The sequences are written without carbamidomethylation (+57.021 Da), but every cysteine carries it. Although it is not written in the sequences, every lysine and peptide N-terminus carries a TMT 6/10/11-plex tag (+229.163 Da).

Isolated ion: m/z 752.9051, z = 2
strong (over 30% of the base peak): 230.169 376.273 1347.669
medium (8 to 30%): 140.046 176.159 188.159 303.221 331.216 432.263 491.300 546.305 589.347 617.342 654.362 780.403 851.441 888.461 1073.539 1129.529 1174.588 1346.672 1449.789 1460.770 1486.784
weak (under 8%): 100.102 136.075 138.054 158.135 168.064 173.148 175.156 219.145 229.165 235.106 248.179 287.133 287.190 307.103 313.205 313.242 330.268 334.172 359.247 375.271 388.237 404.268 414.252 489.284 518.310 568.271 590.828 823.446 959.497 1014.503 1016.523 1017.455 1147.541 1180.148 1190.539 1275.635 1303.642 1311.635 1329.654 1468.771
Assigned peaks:
136.075	Y immonium
230.169	tag ion
235.106	internal AY
287.133	internal TGGA
303.221	a1
331.216	b1
359.247	y1-NH3
376.273	y1
404.268	a2
414.252	b2-H2O
432.263	b2
489.284	b3
491.300	y2
518.310	a4
546.305	b4
589.347	a5
617.342	b5
654.362	y3
780.403	b6
823.446	a7
851.441	b7
888.461	y5
959.497	y6
1014.503	b8
1016.523	y7
1073.539	y8
1129.529	b9
1174.588	y9
ID: TTGGAYAYDK [high, 99%]
Mods: only the fixed ones; Share of listed intensity explained: 67%; Cleavages seen: 9 of 9; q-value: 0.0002; From protein: Laminin subunit beta-1 (NEMVEDRAFT_v1g187372, A7S9X8); Protein positions: 1192-1201

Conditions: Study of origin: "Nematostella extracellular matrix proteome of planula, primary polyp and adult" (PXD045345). The sample originates from Nematostella vectensis. The protease used was trypsin. Acquisition instrument: Q Exactive.